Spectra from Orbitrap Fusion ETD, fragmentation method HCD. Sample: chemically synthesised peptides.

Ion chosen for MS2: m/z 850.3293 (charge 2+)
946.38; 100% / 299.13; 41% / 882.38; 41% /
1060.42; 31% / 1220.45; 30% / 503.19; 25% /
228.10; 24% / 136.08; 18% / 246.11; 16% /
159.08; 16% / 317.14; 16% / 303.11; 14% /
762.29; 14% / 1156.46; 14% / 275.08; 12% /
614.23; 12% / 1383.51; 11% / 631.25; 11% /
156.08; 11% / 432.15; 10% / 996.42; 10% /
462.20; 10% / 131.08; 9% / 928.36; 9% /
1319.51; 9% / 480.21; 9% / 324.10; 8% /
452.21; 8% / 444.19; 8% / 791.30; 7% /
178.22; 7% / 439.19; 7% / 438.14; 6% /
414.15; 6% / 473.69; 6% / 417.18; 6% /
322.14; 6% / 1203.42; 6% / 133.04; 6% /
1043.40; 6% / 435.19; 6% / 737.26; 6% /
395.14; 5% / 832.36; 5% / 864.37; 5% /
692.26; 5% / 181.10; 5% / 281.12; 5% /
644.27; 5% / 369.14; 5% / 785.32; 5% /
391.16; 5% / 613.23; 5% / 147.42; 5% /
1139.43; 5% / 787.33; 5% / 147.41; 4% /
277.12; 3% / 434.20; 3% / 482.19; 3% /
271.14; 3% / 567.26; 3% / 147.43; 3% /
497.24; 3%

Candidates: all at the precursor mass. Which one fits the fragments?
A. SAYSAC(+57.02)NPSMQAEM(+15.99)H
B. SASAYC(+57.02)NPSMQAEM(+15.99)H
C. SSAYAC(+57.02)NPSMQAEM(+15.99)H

Choice B, SASAYC(+57.02)NPSMQAEM(+15.99)H. Matched b and y ions stand at 13 for A, 16 for B and 12 for C.

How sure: near certain
Annotated peaks:
  131.08 a2
  133.04 C(cam) immonium
  136.08 Y immonium
  156.08 y1
  159.08 b2
  228.10 b3-H2O
  246.11 b3
  275.08 int(C(+57.02)N)
  299.13 b4-H2O
  303.11 y2
  317.14 b4
  322.14 int(SAY)
  324.10 int(YC(+57.02))
  395.14 int(AYC(+57.02))
  414.15 y3-H2O
  432.15 y3
  438.14 int(YC(+57.02)N)
  439.19 y4-CH4SO
  444.19 int(PSMQ)
  452.21 a5
  462.20 b5-H2O
  473.69 y8++
  480.21 b5
  503.19 y4
  567.26 y5-CH4SO
  613.23 y5-H2O
  614.23 y5-NH3
  631.25 y5
  644.27 int(PSMQAE)
  692.26 y11++
  737.26 b7-NH3
  762.29 y6
  785.32 y7-CH4SO
  882.38 y8-CH4SO
  928.36 y8-H2O
  946.38 y8
  996.42 y9-CH4SO
  1060.42 y9
  1156.46 y10-CH4SO
  1203.42 y10-NH3
  1220.45 y10
  1319.51 y11-CH4SO
  1383.51 y11